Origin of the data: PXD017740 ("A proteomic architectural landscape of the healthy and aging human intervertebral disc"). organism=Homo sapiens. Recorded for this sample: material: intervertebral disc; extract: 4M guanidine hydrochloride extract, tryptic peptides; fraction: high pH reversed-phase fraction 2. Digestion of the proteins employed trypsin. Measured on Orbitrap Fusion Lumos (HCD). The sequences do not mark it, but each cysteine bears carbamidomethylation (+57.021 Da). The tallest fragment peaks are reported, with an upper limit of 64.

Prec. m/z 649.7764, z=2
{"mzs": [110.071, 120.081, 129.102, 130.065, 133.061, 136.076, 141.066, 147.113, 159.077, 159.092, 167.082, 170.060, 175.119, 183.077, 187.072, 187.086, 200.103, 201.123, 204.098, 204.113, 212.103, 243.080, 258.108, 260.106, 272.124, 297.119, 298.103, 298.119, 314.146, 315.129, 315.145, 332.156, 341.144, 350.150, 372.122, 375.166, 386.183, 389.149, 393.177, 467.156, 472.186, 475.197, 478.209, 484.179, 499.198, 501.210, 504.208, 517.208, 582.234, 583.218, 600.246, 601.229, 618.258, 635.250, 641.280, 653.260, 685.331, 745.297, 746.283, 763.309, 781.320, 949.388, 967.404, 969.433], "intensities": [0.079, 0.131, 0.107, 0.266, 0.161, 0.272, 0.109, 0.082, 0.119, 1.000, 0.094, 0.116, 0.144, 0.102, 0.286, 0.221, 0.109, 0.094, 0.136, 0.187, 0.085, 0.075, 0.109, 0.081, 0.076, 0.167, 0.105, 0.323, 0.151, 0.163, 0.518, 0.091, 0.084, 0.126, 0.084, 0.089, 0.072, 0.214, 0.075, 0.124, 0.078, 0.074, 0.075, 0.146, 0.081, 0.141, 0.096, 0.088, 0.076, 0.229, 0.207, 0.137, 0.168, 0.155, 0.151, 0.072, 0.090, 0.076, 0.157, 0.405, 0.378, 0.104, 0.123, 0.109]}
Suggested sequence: QMEQTYWQAN
ID confidence: secure, 99%
Modified residues: none
Monoisotopic mass: 1297.5397 Da
Precursor error: -1.1 ppm
Cleavages seen: 8 of 9
Protein: Cartilage oligomeric matrix protein (COMP, P49747)
Protein positions: 616-625
Specificity: one end was not made by the enzyme
Peaks accounted for: {"133.061": "y1", "136.076": "immonium Y", "159.092": "immonium W", "187.072": "y2-17", "200.103": "internal-QA", "204.098": "y2", "243.080": "b2-17", "258.108": "internal-EQ", "260.106": "b2", "314.146": "y3-18", "315.129": "y3-17", "315.145": "internal-WQ", "332.156": "y3", "350.150": "internal-YW", "372.122": "b3-17", "375.166": "internal-QTY-18", "386.183": "internal-WQA", "389.149": "b3", "393.177": "internal-QTY", "478.209": "internal-YWQ", "499.198": "b4-18", "501.210": "y4-17", "517.208": "b4", "600.246": "b5-18", "601.229": "b5-17", "618.258": "b5", "763.309": "b6-18", "781.320": "b6", "949.388": "b7-18", "967.404": "b7"}